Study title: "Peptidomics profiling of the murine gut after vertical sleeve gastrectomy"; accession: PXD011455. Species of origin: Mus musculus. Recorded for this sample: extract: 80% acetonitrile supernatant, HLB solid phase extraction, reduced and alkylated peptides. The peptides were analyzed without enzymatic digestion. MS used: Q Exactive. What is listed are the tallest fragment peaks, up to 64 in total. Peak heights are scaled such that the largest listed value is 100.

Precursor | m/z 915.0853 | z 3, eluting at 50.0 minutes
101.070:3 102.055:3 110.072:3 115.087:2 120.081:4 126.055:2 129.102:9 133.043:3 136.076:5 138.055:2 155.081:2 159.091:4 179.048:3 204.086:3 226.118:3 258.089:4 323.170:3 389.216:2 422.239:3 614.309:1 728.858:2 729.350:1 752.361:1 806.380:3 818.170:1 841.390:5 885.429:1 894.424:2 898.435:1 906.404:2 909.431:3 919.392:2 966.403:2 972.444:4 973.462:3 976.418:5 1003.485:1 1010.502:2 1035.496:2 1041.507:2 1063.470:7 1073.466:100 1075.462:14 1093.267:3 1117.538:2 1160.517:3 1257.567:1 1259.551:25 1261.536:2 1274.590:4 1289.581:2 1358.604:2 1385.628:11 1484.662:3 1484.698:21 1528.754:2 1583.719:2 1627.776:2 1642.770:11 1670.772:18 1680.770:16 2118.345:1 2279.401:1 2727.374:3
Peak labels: y1 = 179.048 | y7 = 919.392 | y8 = 976.418 | y9 = 1073.466 | y10 = 1259.551 | y11 = 1358.604 | y13 = 1583.719 | y14 = 1680.770 | b7 = 806.380 | b9 = 1063.470 | b10 = 1160.517 | b11 = 1257.567 | b12 = 1385.628 | b13 = 1484.698 | b14 = 1670.772 | b8-H2O = 885.429 | b22-NH3^2+ = 1274.590 | a14 = 1642.770 | internal PG = 155.081 | internal PQ = 226.118 | internal C(cam)P = 258.089 | internal PPQ = 323.170 | internal PPQV = 422.239 | imm(Q) = 101.070 | imm(E) = 102.055 | imm(C(cam)) = 133.043 | imm(W) = 159.091
Match: PPPKC(cam)PEPC(cam)PPQVWPGPC(cam)RPVMC(cam)
Posterior probability: 90%
Elemental formula: C120H183N33O31S5 | Monoisotopic mass: 2742.2361 Da | Precursor mass error: -0.8 ppm | Backbone bonds with an ion: 10 of 22 | Protein match: Small proline-rich protein 2A1 (Sprr2a1, Q9CQK8) | Residues whose order the peaks leave open: P1-E7, P8-C9, P17-M22